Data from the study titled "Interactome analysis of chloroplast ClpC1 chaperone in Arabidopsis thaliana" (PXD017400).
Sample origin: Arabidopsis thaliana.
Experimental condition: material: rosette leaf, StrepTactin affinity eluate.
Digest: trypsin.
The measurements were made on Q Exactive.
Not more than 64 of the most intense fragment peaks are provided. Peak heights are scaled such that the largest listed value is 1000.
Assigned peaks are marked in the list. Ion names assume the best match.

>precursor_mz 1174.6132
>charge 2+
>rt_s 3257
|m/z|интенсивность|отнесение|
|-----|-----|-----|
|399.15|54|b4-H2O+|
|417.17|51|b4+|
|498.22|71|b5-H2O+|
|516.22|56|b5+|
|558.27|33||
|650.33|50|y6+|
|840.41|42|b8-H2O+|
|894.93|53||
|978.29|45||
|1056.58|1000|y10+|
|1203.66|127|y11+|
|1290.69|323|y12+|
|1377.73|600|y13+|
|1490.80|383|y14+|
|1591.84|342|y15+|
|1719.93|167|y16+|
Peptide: DVDSVLQTLSSFPPIVFAGEAR (high)
PTMs: none; Theoretical neutral mass: 2347.2060 Da; Precursor error: +2.5 ppm; Cleavages seen: 10 of 21